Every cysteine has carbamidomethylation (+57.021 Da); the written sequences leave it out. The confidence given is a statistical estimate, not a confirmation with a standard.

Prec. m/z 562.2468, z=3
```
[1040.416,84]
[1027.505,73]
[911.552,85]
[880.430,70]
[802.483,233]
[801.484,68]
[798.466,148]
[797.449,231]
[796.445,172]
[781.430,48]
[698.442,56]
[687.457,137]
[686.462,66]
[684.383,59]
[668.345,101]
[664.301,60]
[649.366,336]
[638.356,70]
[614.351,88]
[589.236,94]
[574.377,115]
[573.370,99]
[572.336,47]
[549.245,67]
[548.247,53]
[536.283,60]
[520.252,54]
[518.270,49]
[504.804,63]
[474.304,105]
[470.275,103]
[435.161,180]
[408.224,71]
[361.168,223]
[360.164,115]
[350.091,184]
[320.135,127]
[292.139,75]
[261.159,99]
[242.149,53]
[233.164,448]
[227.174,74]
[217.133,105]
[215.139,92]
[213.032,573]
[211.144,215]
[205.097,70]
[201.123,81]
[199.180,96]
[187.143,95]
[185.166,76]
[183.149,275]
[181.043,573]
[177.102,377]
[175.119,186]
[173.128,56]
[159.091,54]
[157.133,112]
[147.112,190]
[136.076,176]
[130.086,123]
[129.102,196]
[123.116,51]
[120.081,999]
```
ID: GFGFVHFEDNDSADK (very likely, 90%)
Matched intensity: 22%
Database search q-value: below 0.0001
Organism: Danio rerio
Observed mass: 1683.719 Da
Annotated peaks:
120.081,imm(F)
129.102,y1-H2O
130.086,y1-NH3
147.112,y1
177.102,a2
205.097,b2
589.236,y10(2+)
1040.416,y9

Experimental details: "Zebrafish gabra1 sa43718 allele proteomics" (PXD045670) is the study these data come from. The material is from Danio rerio. Recorded for this sample: material: whole brain homogenate. The protein sample was treated with trypsin for digestion. Source instrument: Q Exactive.